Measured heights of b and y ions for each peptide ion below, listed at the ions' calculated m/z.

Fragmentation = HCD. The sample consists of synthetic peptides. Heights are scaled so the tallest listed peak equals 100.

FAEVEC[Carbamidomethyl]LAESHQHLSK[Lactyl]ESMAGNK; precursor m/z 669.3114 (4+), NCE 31
147.113 / 100 (y1)
195.111 / 6 (y4++)
219.113 / 80 (b2)
261.156 / 30 (y2)
304.147 / 5 (y6++)
318.177 / 7 (y3)
348.155 / 30 (b3)
389.214 / 41 (y4)
447.224 / 16 (b4)
468.726 / 7 (y8++)
580.267 / 25 (b15+++)
607.287 / 30 (y6)
609.288 / 7 (y16+++)
637.314 / 23 (y11++)
736.329 / 19 (y7)
762.677 / 13 (b19+++)
769.838 / 3 (b13++)
776.363 / 26 (y20+++)
786.356 / 25 (b20+++)
819.378 / 27 (y21+++)
869.896 / 3 (b15++)
877.910 / 25 (y15++)
913.429 / 63 (y16++)
936.445 / 12 (y8)
969.971 / 8 (y17++)
1023.478 / 16 (y9)
1136.562 / 42 (y10)

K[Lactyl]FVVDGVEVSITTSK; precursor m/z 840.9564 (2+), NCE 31
147.113 / 14 (y1)
234.145 / 9 (y2)
335.193 / 17 (y3)
348.192 / 100 (b2)
436.240 / 41 (y4)
447.260 / 73 (b3)
473.748 / 1 (b8++)
523.282 / 1 (b9++)
546.329 / 1 (b4)
549.324 / 9 (y5)
623.340 / 1 (b11++)
636.356 / 16 (y6)
661.356 / 5 (b5)
735.425 / 14 (y7)
817.445 / 7 (b7)
864.467 / 8 (y8)
946.488 / 1 (b8)
963.536 / 7 (y9)
1020.557 / 21 (y10)
1045.556 / 1 (b9)
1135.584 / 36 (y11)
1234.652 / 33 (y12)
1333.721 / 27 (y13)
1480.789 / 6 (y14)

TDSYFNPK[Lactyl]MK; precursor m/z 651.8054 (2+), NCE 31
147.113 / 34 (y1)
217.082 / 70 (b2)
278.153 / 10 (y2)
304.114 / 30 (b3)
345.186 / 5 (y5++)
467.177 / 6 (b4)
478.269 / 24 (y3)
500.252 / 1 (y7++)
575.322 / 100 (y4)
689.365 / 33 (y5)
836.433 / 37 (y6)
999.497 / 15 (y7)
1086.529 / 33 (y8)

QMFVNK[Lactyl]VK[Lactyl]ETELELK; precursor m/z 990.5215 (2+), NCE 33
147.113 / 44 (y1)
260.106 / 67 (b2)
260.197 / 41 (y2)
389.239 / 17 (y3)
407.175 / 53 (b3)
502.324 / 28 (y4)
620.286 / 17 (b5)
631.366 / 18 (y5)
732.414 / 40 (y6)
861.456 / 47 (y7)
1061.573 / 100 (y8)
1160.641 / 94 (y9)
1360.757 / 18 (y10)
1474.800 / 45 (y11)
1573.868 / 27 (y12)
1720.937 / 23 (y13)

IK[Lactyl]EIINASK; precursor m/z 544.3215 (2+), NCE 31
147.113 / 100 (y1)
234.145 / 44 (y2)
305.182 / 25 (y3)
314.207 / 67 (b2)
392.234 / 2 (b6++)
419.225 / 34 (y4)
427.753 / 3 (b7++)
443.250 / 75 (b3)
471.269 / 17 (b8++)
487.779 / 21 (y8++)
532.309 / 14 (y5)
556.334 / 15 (b4)
645.393 / 29 (y6)
669.418 / 9 (b5)
774.436 / 96 (y7)
974.552 / 39 (y8)

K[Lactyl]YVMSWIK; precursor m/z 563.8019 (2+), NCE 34
147.113 / 51 (y1)
260.197 / 31 (y2)
364.187 / 42 (b2)
434.207 / 3 (b6++)
446.276 / 15 (y3)
463.255 / 41 (b3)
533.308 / 30 (y4)
664.349 / 48 (y5)
763.417 / 100 (y6)
926.480 / 53 (y7)